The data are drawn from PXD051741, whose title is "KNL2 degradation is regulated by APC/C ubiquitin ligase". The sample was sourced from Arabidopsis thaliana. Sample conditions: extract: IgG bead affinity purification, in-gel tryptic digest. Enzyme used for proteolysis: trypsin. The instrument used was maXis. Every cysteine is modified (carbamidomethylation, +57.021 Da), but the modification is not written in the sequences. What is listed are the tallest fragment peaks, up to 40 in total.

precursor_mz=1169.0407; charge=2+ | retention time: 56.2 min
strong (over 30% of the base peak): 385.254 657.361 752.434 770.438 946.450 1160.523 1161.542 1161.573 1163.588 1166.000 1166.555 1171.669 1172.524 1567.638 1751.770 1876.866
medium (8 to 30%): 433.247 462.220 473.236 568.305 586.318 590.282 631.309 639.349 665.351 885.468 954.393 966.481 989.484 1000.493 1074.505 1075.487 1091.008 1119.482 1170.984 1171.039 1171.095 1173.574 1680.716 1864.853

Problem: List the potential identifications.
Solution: SASQVLAIDDFDENELQEADK
P(correct): 99%

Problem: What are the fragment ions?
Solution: 462.220 [y4] | 473.236 [b5] | 568.305 [b6-H2O] | 586.318 [b6] | 590.282 [y5] | 639.349 [b7-H2O] | 657.361 [b7] | 752.434 [b8-H2O] | 770.438 [b8] | 885.468 [b9] | 946.450 [y8] | 1000.493 [b10] | 1075.487 [y9] | 1160.523 [precursor-NH3 2+] | 1172.524 [y10-H2O] | 1567.638 [y13] | 1680.716 [y14] | 1751.770 [y15] | 1864.853 [y16]

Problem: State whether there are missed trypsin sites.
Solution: None present.

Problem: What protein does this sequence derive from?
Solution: Cell division cycle 5-like protein (CDC5, P92948), residues 615 to 635; it is shared, with other genes numbering 1.

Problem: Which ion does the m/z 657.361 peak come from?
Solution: The ion b7 gives the peak at m/z 657.361; it corresponds to the first 7 residues (SASQVLA), charge 1+.